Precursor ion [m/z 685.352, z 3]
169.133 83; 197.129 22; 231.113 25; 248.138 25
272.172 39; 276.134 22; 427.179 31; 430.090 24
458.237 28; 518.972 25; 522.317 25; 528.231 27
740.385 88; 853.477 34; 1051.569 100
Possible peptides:
1) QFSLPVDDTPTISMLHPR (confidence 90%)
Chemical formula: C91H144N24O28S
Theoretical neutral mass: 2053.0303 Da
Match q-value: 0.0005
Observed mass: 2053.034 Da
Fragment matches:
169.133 83 PV-28 internal; 197.129 22 PV internal; 231.113 25 unassigned; 248.138 25 a(2)
272.172 39 y(2); 276.134 22 b(2); 427.179 31 PVDD internal; 430.090 24 unassigned
458.237 28 b(4)-18; 518.972 25 unassigned; 522.317 25 y(4); 528.231 27 PVDDT internal
740.385 88 y(6); 853.477 34 y(7); 1051.569 100 y(9)

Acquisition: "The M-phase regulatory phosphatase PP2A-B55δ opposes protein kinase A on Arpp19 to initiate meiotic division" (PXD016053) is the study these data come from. The specimen is from Xenopus laevis. Protein cleavage by trypsin. MS used: Q Exactive Plus.